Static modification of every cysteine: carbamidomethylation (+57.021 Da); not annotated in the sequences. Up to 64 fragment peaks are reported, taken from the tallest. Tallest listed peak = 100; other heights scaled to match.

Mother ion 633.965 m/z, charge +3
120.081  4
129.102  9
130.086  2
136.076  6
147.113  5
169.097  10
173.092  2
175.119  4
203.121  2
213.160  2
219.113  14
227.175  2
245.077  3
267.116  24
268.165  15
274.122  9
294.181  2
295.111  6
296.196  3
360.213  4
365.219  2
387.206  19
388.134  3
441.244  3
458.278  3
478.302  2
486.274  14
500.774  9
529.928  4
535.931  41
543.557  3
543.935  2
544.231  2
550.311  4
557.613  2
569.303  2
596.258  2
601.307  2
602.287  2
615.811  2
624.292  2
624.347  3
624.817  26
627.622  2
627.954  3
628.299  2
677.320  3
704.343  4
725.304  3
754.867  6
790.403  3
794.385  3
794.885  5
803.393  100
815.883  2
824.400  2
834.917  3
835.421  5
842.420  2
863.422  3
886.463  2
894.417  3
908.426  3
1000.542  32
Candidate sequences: {"YMPTLRNGLEENFCR": "highly likely, 90%"}
Monoisotopic mass: 1898.8767 Da
Cleavages seen: 6 of 14
Order not fixed by the main ion series: Y1-M2, L5-E10, N12-C14
Identified fragments:
y13++: 803.393
y13+++: 535.931
a2+: 267.116
y12++: 754.867
b2+: 295.111
imm. Y: 136.076
y13-NH3++: 794.885
imm. F: 120.081
y1+: 175.119
y11++: 704.343
y13-H2O++: 794.385
y5+: 725.304
y4+: 596.258

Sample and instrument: Conditions of this sample: run type: standard. Fragmentation was done with HCD. Source: synthetic peptides.